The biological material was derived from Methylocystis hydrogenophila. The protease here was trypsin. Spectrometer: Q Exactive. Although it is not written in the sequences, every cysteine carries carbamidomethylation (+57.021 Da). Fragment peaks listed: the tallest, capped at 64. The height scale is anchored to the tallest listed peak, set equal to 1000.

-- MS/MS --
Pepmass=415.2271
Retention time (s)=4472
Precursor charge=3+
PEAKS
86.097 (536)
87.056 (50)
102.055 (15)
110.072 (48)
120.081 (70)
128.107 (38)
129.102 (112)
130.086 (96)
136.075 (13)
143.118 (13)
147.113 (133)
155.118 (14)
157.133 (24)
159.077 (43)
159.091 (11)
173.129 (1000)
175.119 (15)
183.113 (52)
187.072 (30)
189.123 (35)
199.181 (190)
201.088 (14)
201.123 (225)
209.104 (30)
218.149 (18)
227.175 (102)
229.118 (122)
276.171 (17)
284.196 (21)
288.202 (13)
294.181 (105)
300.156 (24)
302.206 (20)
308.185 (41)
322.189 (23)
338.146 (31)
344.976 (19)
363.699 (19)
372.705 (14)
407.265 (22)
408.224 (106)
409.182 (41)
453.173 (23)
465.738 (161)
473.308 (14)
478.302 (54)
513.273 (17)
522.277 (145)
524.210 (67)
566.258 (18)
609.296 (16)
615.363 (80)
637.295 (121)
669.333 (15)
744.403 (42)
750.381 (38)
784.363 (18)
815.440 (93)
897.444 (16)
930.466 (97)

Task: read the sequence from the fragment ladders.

The precursor is at m/z 415.2271, its charge is 3+, and its neutral mass is 1242.659 Da.

y series, read from the C-terminus, beginning at water plus a proton (19.018):
y1 147.113: +128.095 = K
y2 294.181: +147.068 = F
y3 407.265: +113.084 = L/I
y4 478.302: +71.037 = A
y5 615.363: +137.061 = H
y6 744.403: +129.040 = E
y7 815.440: +71.037 = A
y8 930.466: +115.026 = D
Between the last y ion and the whole peptide (MH+): 313.20 = a stretch that the mass alone does not identify

What the steps support is {313.20}DAEHALFK; they leave the rest open. L is written for L/I.

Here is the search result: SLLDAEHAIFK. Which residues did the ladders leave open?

313.20: SLL, 313.200 by calculation
Total: 1242.661 Da calculated, 1242.659 Da from the precursor.

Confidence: confident
Assigned peaks: 147.113 y1, 294.181 y2, 407.265 y3, 478.302 y4, 615.363 y5, 308.185 y5^2, 744.403 y6, 372.705 y6^2, 815.440 y7, 408.224 y7^2, 930.466 y8, 465.738 y8^2, 522.277 y9^2, 201.123 b2, 129.102 y1-H2O, 130.086 y1-NH3, 276.171 y2-H2O, 363.699 y6-H2O^2, 513.273 y9-H2O^2, 183.113 b2-H2O, 173.129 a2, 159.077 int. DA-CO, 187.072 int. DA, 199.181 int. LL-CO, 201.088 int. AE, 209.104 int. HA, 227.175 int. LL, 229.118 int. LD, 300.156 int. LDA, 322.189 int. HAI, 338.146 int. AEH, 409.182 int. AEHA, 453.173 int. DAEH, 86.097 imm L/I, 102.055 imm E, 110.072 imm H, 120.081 imm F